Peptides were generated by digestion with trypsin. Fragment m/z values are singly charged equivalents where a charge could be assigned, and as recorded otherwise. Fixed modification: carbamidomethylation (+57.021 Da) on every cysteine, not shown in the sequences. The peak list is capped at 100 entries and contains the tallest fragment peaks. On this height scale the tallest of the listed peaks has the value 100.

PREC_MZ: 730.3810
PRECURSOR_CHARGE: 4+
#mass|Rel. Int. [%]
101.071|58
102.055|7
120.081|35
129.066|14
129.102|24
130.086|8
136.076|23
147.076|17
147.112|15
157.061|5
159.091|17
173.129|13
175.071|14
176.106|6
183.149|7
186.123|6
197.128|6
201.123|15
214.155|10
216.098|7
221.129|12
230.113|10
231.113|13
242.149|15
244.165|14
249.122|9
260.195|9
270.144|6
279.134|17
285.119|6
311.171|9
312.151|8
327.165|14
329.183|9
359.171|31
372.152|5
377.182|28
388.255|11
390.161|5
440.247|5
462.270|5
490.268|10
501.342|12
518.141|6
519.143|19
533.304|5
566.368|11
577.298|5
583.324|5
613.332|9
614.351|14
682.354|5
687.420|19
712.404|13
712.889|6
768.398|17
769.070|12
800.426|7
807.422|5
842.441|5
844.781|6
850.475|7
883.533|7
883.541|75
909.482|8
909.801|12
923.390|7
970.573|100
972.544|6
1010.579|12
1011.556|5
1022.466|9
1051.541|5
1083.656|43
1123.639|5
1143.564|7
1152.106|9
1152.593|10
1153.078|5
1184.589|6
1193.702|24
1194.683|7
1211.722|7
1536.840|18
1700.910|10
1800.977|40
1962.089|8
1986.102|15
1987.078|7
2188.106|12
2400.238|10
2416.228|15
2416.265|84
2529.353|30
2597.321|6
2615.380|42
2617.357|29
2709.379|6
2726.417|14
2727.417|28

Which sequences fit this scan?
1. SSQSLLDSDGKTYLNWLLQRPGQSPK [99%]

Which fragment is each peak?
101.071 (immonium Q), 129.102 (y1-H2O), 130.086 (y1-NH3), 136.076 (immonium Y), 147.076 (a2), 147.112 (y1), 157.061 (b2-H2O), 159.091 (immonium W), 175.071 (b2), 221.129 (y4-H2O(2+)), 244.165 (y2), 285.119 (b3-H2O), 311.171 (int(QSL-H2O)), 329.183 (int(QSL)), 372.152 (b4-H2O), 390.161 (b4), 440.247 (y8-H2O(2+)), 613.332 (y6), 712.404 (y12(2+)), 768.398 (y20(3+)), 850.475 (y14(2+)), 1010.579 (y9), 1143.564 (y20-NH3(2+)), 1152.106 (y20(2+)), 1536.840 (y13), 1800.977 (y15), 1986.102 (y17), 2416.265 (y21), 2529.353 (y22), 2726.417 (y24-H2O), 2727.417 (y24-NH3)

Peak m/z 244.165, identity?
Peak at m/z 244.165, assigned y2: the last 2 residues (PK), charge 1+.